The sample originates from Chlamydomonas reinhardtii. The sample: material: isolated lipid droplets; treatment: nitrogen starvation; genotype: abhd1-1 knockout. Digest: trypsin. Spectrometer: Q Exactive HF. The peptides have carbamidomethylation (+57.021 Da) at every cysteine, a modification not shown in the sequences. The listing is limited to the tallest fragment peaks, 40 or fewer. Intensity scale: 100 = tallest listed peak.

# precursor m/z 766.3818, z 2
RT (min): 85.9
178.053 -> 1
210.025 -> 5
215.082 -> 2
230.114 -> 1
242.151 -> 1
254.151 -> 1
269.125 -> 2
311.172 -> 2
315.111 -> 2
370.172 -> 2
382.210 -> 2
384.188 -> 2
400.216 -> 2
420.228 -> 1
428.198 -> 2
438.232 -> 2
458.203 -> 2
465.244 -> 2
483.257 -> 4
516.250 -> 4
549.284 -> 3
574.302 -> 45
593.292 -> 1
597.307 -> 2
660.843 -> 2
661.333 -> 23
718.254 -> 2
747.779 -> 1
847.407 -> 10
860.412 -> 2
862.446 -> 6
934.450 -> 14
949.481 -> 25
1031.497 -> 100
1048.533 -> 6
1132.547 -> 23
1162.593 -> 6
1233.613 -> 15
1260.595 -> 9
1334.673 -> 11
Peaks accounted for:
1031.497  y9
574.302  y5
1132.547  y10
661.333  y6
934.450  y8
847.407  y7
1260.595  y12
483.257  b6-H2O
516.250  y9++
315.111  internal PGC
428.198  internal PGCI
400.216  b5
311.172  b4-H2O
382.210  b5-H2O
458.203  internal PSWS
242.151  internal ALG
420.228  y3
230.114  internal GAT
593.292  y11-H2O++
254.151  b3-H2O
Candidates, best first:
- SALGATPSWSPGCIK (0.99)
Molecular formula: C67H106N18O21S
Monoisotopic mass: 1530.7501 Da
Bonds covered: 8 of 14
Neutral mass: 1530.749 Da
Stretches of unproven order: S1-L3, G4-A5, P11-G12, C13-K15